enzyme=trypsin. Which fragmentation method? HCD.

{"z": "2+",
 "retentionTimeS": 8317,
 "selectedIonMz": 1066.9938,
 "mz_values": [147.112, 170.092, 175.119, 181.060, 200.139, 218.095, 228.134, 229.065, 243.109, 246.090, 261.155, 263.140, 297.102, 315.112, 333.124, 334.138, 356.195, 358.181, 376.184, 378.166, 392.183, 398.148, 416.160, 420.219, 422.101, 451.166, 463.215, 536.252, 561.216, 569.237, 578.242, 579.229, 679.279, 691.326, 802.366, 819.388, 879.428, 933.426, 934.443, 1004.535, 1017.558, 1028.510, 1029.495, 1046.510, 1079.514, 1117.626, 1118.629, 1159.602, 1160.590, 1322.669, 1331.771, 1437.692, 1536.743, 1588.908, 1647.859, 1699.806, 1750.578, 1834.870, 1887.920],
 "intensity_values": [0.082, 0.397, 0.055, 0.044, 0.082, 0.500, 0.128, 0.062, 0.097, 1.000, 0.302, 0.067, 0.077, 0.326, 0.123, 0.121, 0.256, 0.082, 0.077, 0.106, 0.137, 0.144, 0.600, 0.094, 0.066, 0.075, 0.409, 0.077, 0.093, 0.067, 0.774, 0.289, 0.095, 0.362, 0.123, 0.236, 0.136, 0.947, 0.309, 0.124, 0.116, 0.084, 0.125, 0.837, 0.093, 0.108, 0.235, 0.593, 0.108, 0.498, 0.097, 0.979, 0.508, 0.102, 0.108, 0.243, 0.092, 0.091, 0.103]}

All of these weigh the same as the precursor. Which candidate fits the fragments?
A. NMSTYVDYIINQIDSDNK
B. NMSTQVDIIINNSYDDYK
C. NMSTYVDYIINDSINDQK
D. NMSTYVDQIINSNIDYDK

A, NMSTYVDYIINQIDSDNK. Looking at matched b and y ions, we get 17 for A, 5 for B, 12 for C and 8 for D.

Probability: 99%
Peak annotations: 246.090 [b2+], 1437.692 [y12+], 933.426 [y8+], 1046.510 [y9+], 578.242 [y5+], 416.160 [b4-H2O+], 1159.602 [y10+], 1536.743 [y13+], 218.095 [a2+], 1322.669 [y11+], 463.215 [y4+], 691.326 [y6+], 315.112 [b3-H2O+], 261.155 [y2+], 579.229 [b5-H2O+], 356.195 [internal INQ], 1699.806 [y14+], 819.388 [y7+], 392.183 [internal DYI], 228.134 [internal IN], 1029.495 [y9-NH3+], 333.124 [b3+], 802.366 [y7-NH3+], 378.166 [internal YVD], 1887.920 [y16+], 243.109 [internal NQ], 679.279 [b6-NH3+], 561.216 [y5-NH3+], 1028.510 [y9-H2O+], 200.139 [internal IN-CO], 147.112 [y1+], 376.184 [y3+], 263.140 [internal YV], 229.065 [b2-NH3+]